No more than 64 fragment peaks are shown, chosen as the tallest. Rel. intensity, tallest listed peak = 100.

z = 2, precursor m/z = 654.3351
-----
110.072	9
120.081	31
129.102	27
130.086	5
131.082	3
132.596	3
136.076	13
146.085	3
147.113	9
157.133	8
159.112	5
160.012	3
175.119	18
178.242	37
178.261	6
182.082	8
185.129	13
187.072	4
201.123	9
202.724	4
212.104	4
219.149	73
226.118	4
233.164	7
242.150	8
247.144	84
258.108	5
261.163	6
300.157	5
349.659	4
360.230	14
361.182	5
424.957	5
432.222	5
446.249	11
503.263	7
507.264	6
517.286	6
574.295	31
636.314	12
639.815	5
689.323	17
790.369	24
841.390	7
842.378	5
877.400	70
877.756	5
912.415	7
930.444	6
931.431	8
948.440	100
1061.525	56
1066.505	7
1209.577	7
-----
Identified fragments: 948.44 -> y10, 247.14 -> b2, 219.15 -> a2, 877.40 -> y9, 1061.53 -> y11, 120.08 -> imm. F, 574.30 -> y6, 790.37 -> y8, 175.12 -> y1, 689.32 -> y7, 360.23 -> b3, 185.13 -> IA internal, 157.13 -> IA-CO internal, 503.26 -> y5, 233.16 -> FI-CO internal, 261.16 -> FI internal, 432.22 -> y4, 258.11 -> DAA internal, 361.18 -> y3, 187.07 -> DA internal
Proposed sequence: VFIASTDAAAGER
Certainty: 99%
Competing matches: -
Calculated mass: 1306.6517 Da
Precursor error: +3.0 ppm
Share of listed intensity explained: 68%
Bond coverage: 10 of 12
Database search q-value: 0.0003
Precursor neutral mass: 1306.656 Da

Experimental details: The origin of the sample is Moorella thermoacetica ATCC 39073. Conditions of this sample: strain: ATCC 39073. The digest was prepared with trypsin. The instrument in this experiment was Orbitrap Fusion Lumos; ions were fragmented by HCD.